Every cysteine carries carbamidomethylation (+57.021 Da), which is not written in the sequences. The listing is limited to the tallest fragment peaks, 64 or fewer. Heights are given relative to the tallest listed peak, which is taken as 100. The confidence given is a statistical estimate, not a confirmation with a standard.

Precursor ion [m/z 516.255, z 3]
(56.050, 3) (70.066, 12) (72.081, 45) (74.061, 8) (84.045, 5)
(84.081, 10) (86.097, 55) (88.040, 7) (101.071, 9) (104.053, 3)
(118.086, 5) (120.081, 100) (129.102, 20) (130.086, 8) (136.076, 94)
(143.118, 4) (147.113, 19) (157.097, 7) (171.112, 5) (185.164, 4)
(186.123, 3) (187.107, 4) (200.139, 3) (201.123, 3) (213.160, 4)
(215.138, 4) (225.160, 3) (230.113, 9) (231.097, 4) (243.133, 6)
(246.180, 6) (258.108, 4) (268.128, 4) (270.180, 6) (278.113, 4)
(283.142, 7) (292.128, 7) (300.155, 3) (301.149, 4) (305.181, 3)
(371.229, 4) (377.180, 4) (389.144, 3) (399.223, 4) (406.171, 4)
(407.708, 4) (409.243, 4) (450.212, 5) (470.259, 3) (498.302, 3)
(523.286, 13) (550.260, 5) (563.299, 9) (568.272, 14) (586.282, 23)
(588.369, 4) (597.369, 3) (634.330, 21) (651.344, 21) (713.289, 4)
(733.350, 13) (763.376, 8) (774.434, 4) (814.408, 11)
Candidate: DGKPSTFYQNYVK (0.99)
Chemical formula: C71H103N17O22
Monoisotopic mass: 1545.7464 Da
Explained intensity: 68%
Protein match: NAD-specific glutamate dehydrogenase (CNAG_00879, J9VU39)
Organism: Cryptococcus neoformans
Observed mass: 1545.743 Da
Annotation: {"147.113": "y1", "74.061": "y1++", "246.180": "y2", "409.243": "y3", "523.286": "y4", "651.344": "y5", "814.408": "y6", "407.708": "y6++", "301.149": "b3", "586.282": "b6", "733.350": "b7", "129.102": "y1-H2O", "130.086": "y1-NH3", "283.142": "b3-H2O", "568.272": "b6-H2O", "88.040": "a1", "186.123": "int(GK)", "278.113": "int(NY)", "292.128": "int(YQ)", "377.180": "int(NYV)", "406.171": "int(YQN)", "70.066": "imm P", "72.081": "imm V", "84.045": "imm Q-NH3", "84.081": "imm K-NH3", "101.071": "imm Q", "120.081": "imm F", "136.076": "imm Y"}
Likely co-fragmented peptide: VGLEALM[+15.9949]QR, 2+, precursor 516.78. Ions: b2 157.097, b3 270.180, b4 399.223, y3 450.212, b5 470.259, y4 563.299, y5 634.330, y6 763.376

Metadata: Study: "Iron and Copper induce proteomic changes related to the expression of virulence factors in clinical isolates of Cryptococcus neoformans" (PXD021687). Origin (species): Cryptococcus neoformans VNI. Sample conditions: strain: clinical isolate 2807 (VNI); material: cytoplasmic protein extract of yeast cells; medium: minimal medium. The protease here was trypsin. Data acquired on Q Exactive HF.